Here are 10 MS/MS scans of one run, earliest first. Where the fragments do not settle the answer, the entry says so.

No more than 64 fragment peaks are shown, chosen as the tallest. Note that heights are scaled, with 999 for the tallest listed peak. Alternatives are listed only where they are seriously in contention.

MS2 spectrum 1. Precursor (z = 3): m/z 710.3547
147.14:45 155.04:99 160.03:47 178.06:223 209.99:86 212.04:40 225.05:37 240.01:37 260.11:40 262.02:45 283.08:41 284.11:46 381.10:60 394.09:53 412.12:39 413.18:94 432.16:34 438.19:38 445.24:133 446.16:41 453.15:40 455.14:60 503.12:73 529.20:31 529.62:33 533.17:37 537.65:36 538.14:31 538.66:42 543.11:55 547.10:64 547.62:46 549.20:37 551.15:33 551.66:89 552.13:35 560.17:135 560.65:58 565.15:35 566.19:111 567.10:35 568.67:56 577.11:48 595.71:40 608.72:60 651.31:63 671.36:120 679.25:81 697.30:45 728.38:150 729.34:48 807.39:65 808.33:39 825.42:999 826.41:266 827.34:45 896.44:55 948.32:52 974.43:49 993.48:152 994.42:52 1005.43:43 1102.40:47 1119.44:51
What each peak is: 147.14 [y1], 260.11 [y2], 445.24 [y4], 671.36 [y6], 728.38 [y7], 825.42 [y8], 413.18 [y8^2+], 896.44 [y9], 993.48 [y10], 807.39 [y8-H2O], 283.08 [b2-NH3], 1005.43 [b8-NH3], 1119.44 [b9-NH3], 560.17 [b9-H2O^2+ or b9-NH3^2+], 446.16 [y4 isotope], 729.34 [y7 isotope], 808.33 [y8-H2O isotope], 826.41 [y8 isotope]
Suggested sequence: [Carbamyl]-KQQQQSHNNPAPGPEGQLK
How sure: 0.85

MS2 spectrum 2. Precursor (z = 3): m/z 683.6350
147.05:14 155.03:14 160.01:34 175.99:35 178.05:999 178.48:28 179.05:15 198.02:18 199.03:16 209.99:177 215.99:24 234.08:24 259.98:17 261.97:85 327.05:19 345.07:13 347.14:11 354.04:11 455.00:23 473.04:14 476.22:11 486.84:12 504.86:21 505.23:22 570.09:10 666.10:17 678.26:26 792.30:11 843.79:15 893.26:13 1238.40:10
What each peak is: 147.05 [y1], 234.08 [y2], 347.14 [y3], 476.22 [y4], 678.26 [y6], 792.30 [y7], 345.07 [b3], 215.99 [y2-H2O], 505.23 [b9-H2O^2+]
Suggested sequence: [Formyl]-TSQLTDHSEETNSDELSK
How sure: 0.40

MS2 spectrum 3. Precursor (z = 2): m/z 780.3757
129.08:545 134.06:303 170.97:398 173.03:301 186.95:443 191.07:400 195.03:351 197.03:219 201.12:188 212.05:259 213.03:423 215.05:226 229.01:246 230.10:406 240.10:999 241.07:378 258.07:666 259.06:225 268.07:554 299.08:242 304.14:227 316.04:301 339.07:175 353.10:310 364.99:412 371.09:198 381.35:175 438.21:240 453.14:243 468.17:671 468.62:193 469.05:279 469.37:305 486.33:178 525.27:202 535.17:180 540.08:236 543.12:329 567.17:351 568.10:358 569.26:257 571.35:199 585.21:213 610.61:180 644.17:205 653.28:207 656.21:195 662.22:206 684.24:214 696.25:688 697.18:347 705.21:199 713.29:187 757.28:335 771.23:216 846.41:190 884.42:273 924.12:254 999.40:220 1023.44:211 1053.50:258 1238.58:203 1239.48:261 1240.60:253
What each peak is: 134.06 [y1], 191.07 [y2], 304.14 [y3], 846.41 [y8], 258.07 [b2], 371.09 [b3], 486.33 [b4], 585.21 [b5], 240.10 [b2-H2O], 353.10 [b3-H2O], 468.17 [b4-H2O], 567.17 [b5-H2O], 696.25 [b6-H2O], 1053.50 [b9-NH3], 1238.58 [b11-H2O], 1239.48 [b11-NH3], 230.10 [a2], 771.23 [precursor-H2O^2+], 697.18 [b6-H2O isotope], 1240.60 [b11-NH3 isotope]
Suggested sequence: QELDVEKVEGELGD
How sure: 0.99

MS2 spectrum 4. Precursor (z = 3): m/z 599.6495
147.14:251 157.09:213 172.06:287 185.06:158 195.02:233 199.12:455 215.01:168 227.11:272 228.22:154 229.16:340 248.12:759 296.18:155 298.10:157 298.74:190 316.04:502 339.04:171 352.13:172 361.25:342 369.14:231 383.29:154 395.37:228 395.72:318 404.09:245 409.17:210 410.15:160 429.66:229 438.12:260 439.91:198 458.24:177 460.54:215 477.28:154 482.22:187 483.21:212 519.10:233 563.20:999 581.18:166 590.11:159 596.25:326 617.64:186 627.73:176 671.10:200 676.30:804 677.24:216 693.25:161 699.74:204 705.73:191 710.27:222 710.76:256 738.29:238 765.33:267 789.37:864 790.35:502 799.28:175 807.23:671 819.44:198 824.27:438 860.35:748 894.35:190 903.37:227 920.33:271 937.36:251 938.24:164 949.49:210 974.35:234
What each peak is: no assignments
Suggested sequence: no confident match

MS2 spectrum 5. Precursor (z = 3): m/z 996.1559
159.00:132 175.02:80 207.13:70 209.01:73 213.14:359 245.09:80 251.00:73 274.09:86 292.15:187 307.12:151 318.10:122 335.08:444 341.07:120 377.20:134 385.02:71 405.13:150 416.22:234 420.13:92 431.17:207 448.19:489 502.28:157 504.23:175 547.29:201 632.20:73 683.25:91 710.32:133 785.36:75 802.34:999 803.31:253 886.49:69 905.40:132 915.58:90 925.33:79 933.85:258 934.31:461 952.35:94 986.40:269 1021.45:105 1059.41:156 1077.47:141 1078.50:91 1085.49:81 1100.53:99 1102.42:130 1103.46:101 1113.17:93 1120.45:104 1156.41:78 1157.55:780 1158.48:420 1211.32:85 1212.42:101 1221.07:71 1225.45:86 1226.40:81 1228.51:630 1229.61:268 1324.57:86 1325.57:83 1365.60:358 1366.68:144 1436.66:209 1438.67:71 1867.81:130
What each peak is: 175.02 [y1], 416.22 [y3], 209.01 [y3^2+], 802.34 [y7], 986.40 [y9], 1100.53 [y10], 1157.55 [y11], 1365.60 [y13], 1436.66 [y14], 933.85 [y17^2+], 1113.17 [y21^2+], 1156.41 [y22^2+], 1221.07 [y23^2+], 335.08 [b3], 448.19 [b4], 547.29 [b5], 274.09 [b5^2+], 1021.45 [b10], 1120.45 [b11], 785.36 [y7-NH3], 318.10 [b3-NH3], 1102.42 [b11-H2O], 307.12 [a3], 420.13 [a4], 683.25 [y13^2+ or b13^2+], 710.32 [y14-NH3^2+ or y14-H2O^2+], 915.58 [b17^2+ or y8], 1228.51 [y12 or b24^2+], 159.00 [imm. W], 803.31 [y7 isotope], 1158.48 [y11 isotope], 1366.68 [y13 isotope]
Suggested sequence: [Carbamyl]-GPHLVQSDGSVPFWAHAGNAIPSSDQIR
How sure: 0.80

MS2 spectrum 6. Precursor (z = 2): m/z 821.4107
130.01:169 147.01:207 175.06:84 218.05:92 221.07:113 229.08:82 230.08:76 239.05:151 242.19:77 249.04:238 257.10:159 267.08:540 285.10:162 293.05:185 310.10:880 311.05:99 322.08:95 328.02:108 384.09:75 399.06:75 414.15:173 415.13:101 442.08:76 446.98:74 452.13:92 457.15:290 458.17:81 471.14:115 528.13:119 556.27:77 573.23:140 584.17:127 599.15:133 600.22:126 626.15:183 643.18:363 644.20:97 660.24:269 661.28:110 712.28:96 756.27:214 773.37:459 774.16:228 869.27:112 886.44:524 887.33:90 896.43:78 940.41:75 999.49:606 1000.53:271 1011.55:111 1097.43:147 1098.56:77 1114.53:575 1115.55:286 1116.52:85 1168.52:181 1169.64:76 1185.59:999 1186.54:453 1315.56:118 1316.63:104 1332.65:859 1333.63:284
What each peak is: 175.06 [y1], 322.08 [y2], 573.23 [y4], 660.24 [y5], 773.37 [y6], 886.44 [y7], 999.49 [y8], 1114.53 [y9], 1185.59 [y10], 1332.65 [y11], 310.10 [b2], 457.15 [b3], 528.13 [b4], 643.18 [b5], 756.27 [b6], 869.27 [b7], 442.08 [y3-NH3], 556.27 [y4-NH3], 1168.52 [y10-NH3], 293.05 [b2-NH3], 458.17 [b3 isotope], 644.20 [b5 isotope], 661.28 [y5 isotope], 887.33 [y7 isotope], 1000.53 [y8 isotope], 1115.55 [y9 isotope], 1169.64 [y10-NH3 isotope], 1186.54 [y10 isotope], 1333.63 [y11 isotope]
Suggested sequence: [Carbamyl]-EHFADLLLSNHFR
How sure: 0.85

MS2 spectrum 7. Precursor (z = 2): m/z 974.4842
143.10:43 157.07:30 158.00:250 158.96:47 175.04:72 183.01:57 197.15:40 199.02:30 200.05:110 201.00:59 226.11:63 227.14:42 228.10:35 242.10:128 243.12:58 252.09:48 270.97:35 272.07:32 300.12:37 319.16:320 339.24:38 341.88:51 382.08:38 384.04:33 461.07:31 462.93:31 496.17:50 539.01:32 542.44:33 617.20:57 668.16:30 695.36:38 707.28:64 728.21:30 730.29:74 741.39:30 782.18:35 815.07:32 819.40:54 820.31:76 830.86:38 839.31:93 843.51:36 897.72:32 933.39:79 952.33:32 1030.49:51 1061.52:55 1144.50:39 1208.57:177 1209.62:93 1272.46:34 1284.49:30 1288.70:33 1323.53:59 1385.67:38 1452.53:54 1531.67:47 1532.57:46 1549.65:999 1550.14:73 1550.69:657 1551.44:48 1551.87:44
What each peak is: 175.04 [y1], 319.16 [y3], 707.28 [y6], 820.31 [y7], 933.39 [y8], 1061.52 [y9], 1208.57 [y10], 1323.53 [y11], 1452.53 [y12], 1549.65 [y13], 839.31 [y14^2+], 158.00 [b1], 270.97 [b2], 496.17 [b4], 157.07 [y1-H2O], 1531.67 [y13-H2O], 382.08 [b3-NH3], 1209.62 [y10 isotope]
Suggested sequence: [Carbamyl]-NLKPEDFQLLC[Carbamidomethyl]LDGSR
How sure: 0.90

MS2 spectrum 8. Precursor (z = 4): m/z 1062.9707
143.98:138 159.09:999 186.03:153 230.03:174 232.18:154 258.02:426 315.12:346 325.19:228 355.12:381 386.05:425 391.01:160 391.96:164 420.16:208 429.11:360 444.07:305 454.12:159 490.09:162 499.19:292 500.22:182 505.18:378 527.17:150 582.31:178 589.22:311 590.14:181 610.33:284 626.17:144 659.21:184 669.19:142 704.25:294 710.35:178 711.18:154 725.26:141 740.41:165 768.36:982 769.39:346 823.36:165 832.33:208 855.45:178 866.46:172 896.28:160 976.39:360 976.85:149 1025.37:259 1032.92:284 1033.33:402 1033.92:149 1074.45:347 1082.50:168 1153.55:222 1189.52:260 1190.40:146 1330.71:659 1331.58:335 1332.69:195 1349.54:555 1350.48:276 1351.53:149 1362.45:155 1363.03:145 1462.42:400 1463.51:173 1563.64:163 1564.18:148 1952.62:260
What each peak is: 429.11 [y4], 589.22 [y5], 704.25 [y6], 832.33 [y7], 1074.45 [y9], 1189.52 [y10], 1349.54 [y11], 1462.42 [y12], 896.28 [y15^2+], 976.39 [y16^2+], 1082.50 [y18^2+], 855.45 [y22^3+], 1363.03 [y23^2+], 258.02 [b2], 444.07 [b3], 669.19 [b5], 768.36 [b6], 1025.37 [b8], 1153.55 [b9], 315.12 [y3-NH3], 230.03 [a2], 740.41 [a6], 1032.92 [y17^2+ or y26^3+], 159.09 [imm. W], 769.39 [b6 isotope], 1190.40 [y10 isotope], 1350.48 [y11 isotope], 1463.51 [y12 isotope]
Suggested sequence: [Carbamyl]-DVWKPVPC[Carbamidomethyl]QIC[Carbamidomethyl]VC[Carbamidomethyl]DNGNVLC[Carbamidomethyl]DDVIC[Carbamidomethyl]DELKDC[Carbamidomethyl]PNAK
How sure: 0.90

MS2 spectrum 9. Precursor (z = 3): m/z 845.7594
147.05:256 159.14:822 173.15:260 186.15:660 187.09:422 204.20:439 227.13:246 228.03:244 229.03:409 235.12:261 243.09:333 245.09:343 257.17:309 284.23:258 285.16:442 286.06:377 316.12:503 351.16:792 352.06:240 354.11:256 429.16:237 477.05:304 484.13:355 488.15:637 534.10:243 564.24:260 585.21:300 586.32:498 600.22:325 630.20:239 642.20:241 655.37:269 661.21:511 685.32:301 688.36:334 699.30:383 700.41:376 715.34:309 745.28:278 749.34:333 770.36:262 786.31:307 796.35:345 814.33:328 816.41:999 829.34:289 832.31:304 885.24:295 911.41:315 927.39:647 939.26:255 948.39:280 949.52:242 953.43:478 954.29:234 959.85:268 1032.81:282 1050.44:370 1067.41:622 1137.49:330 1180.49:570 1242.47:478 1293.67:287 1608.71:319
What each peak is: 147.05 [y1], 204.20 [y2], 351.16 [y3], 488.15 [y4], 745.28 [y6], 816.41 [y7], 953.43 [y8], 1067.41 [y9], 534.10 [y9^2+], 1180.49 [y10], 1293.67 [y11], 1608.71 [y13], 911.41 [y15^2+], 1032.81 [y17^2+], 229.03 [b2], 600.22 [b6], 715.34 [b7], 814.33 [b8], 927.39 [b9], 1242.47 [b11], 227.13 [b5-H2O^2+], 959.85 [b17^2+ or y16-NH3^2+], 159.14 [imm. W], 352.06 [y3 isotope], 954.29 [y8 isotope]
Suggested sequence: [Formyl]-TVGGKEDVIWELLNHAQEHFGK
How sure: 0.85

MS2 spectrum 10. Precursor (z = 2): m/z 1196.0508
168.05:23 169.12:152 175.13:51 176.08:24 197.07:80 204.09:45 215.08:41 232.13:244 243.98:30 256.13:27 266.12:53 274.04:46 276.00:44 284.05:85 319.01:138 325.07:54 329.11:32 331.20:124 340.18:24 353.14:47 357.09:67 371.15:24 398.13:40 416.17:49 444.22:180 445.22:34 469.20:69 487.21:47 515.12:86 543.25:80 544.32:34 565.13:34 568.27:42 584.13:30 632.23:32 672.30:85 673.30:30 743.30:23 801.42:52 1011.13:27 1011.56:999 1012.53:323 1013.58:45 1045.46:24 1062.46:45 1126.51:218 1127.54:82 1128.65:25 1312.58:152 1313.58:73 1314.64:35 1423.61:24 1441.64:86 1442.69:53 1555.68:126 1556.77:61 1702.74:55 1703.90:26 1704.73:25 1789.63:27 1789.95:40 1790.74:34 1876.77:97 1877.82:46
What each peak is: 175.13 [y1], 232.13 [y2], 331.20 [y3], 444.22 [y4], 543.25 [y5], 672.30 [y6], 801.42 [y7], 1011.56 [y9], 1126.51 [y10], 1312.58 [y11], 1441.64 [y12], 1555.68 [y13], 1702.74 [y14], 1876.77 [y16], 319.01 [b2], 416.17 [b3], 515.12 [b4], 215.08 [y2-NH3], 1423.61 [y12-H2O], 398.13 [b3-H2O], 584.13 [b5-H2O], 487.21 [a4], 445.22 [y4 isotope], 544.32 [y5 isotope], 673.30 [y6 isotope], 1012.53 [y9 isotope], 1127.54 [y10 isotope], 1313.58 [y11 isotope], 1442.69 [y12 isotope], 1556.77 [y13 isotope], 1703.90 [y14 isotope], 1877.82 [y16 isotope]
Suggested sequence: [Carbamyl]-DC[Carbamidomethyl]PVSSFNEWDPLEEVIVGR
How sure: 0.80

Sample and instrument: The protease used was trypsin. The fragments were produced by HCD. The fragment scans are low resolution (about ±0.5 m/z).